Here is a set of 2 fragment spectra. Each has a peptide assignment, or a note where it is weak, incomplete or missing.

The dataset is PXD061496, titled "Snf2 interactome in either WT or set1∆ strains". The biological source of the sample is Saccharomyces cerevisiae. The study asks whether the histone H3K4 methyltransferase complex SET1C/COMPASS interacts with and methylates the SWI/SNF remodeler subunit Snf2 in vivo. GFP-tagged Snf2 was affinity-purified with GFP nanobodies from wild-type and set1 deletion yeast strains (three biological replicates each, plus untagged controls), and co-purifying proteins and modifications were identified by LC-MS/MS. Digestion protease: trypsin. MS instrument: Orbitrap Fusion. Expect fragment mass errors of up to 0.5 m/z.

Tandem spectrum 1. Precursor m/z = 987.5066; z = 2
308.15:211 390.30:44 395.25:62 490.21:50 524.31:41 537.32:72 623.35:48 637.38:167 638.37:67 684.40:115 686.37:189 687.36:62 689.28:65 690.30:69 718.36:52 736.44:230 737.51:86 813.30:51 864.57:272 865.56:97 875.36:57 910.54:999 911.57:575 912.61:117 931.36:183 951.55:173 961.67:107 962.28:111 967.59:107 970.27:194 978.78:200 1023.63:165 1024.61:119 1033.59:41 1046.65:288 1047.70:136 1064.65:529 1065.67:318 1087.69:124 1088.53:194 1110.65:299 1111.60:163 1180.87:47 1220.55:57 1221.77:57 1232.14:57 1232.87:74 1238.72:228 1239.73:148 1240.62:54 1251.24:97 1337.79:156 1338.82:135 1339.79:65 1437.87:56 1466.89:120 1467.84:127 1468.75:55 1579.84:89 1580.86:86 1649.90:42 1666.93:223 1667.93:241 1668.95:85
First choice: IH[+57.0215]SIEVQSLPEFFTNR
Match probability: 0.70
Lower-ranked matches: [+57.0215]-IHSIEVQSLPEFFTNR (confidence 0.20)
Peak labels (first sequence): 910.54 -> y7+ | 911.57 -> y7+ iso1 | 1064.65 -> b9+ | 1065.67 -> b9+ iso1 | 1110.65 -> y9+ | 1046.65 -> b9-H2O+ | 864.57 -> b7+ | 736.44 -> b6+ | 1238.72 -> y10+ | 1666.93 -> y14+ | 308.15 -> b2+ | 978.78 -> precursor-H2O++ | 931.36 -> y15++ | 951.55 -> b8+ | 637.38 -> b5+ | 1023.63 -> y8+ | 1111.60 -> y9+ iso1 | 1337.79 -> y11+ | 1239.73 -> y10+ iso1 | 1047.70 -> b9-H2O+ iso1 | 1338.82 -> y11+ iso1 | 1467.84 -> y12+ iso1 | 1466.89 -> y12+ | 1024.61 -> y8+ iso1 | 684.40 -> y5+ | 865.56 -> b7+ iso1 | 1579.84 -> y13+ | 1580.86 -> y13+ iso1 | 737.51 -> b6+ iso1 | 537.32 -> y4+ | 638.37 -> b5+ iso1 | 395.25 -> b3+ | 1220.55 -> y10-H2O+ | 1437.87 -> b12+ | 718.36 -> b6-H2O+ | 390.30 -> y3+ | 1649.90 -> y14-NH3+

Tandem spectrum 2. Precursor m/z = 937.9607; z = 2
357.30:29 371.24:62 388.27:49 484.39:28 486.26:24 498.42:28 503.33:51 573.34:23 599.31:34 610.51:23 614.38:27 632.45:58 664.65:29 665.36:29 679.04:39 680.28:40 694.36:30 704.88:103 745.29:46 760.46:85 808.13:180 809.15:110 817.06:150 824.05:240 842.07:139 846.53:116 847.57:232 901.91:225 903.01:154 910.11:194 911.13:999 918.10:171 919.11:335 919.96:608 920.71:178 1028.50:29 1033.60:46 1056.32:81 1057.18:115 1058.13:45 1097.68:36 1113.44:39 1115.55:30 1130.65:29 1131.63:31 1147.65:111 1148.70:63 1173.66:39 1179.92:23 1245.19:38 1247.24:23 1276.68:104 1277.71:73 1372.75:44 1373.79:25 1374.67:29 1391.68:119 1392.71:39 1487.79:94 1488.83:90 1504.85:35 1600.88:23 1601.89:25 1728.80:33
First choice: LEQIDENWSKEDLQK
Match probability: 0.99
Theoretical neutral mass: 1873.9058 Da
Peak labels: 847.57 -> y7+ | 808.13 -> y13-H2O++ | 817.06 -> y13++ | 1391.68 -> y11+ | 1147.65 -> y9+ | 1276.68 -> y10+ | 1487.79 -> b12+ or y12-NH3+ | 760.46 -> y6+ | 1277.71 -> y10+ iso1 | 1148.70 -> y9+ iso1 | 632.45 -> y5+ | 503.33 -> y4+ | 388.27 -> y3+ | 1033.60 -> y8+ | 1372.75 -> b11+ | 1392.71 -> y11+ iso1 | 1097.68 -> b9-H2O+ | 1504.85 -> y12+ | 599.31 -> b5+ | 1728.80 -> b14+ | 1115.55 -> b9+ | 1130.65 -> y9-NH3+ | 1374.67 -> y11-NH3+ | 1028.50 -> b8+ | 484.39 -> b4+ | 614.38 -> y5-H2O+ | 1601.89 -> b13+ iso1 | 486.26 -> y4-NH3+ | 1600.88 -> b13+